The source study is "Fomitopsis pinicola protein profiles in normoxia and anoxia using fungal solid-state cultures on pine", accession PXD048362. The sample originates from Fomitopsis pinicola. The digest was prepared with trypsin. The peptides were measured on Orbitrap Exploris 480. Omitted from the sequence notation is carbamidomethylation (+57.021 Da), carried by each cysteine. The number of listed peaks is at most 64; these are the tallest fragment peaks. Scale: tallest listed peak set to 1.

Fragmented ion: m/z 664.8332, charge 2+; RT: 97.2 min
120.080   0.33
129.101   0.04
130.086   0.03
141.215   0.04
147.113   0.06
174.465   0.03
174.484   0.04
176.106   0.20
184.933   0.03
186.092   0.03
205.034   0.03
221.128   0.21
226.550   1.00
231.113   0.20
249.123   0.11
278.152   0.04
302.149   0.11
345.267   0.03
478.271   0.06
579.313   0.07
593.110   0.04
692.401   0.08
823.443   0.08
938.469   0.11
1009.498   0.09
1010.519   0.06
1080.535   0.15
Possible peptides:
1. FTAADMLTSLMK (very strong, 99%)
Mods: none; Formula: C58H97N13O18S2; Calculated mass: 1327.6516 Da; Mass error: +0.2 ppm; Intensity explained: 54%; Bonds covered: 9 of 11; Neutral mass: 1327.652 Da; Stretches of unproven order: F1-T2, S9-L10
Fragment ions:
147.113 → y1
278.152 → y2
478.271 → y4
579.313 → y5
692.401 → y6
823.443 → y7
938.469 → y8
1009.498 → y9
1080.535 → y10
249.123 → b2
129.101 → y1-H2O
130.086 → y1-NH3
231.113 → b2-H2O
302.149 → b3-H2O
221.128 → a2
120.080 → imm(F)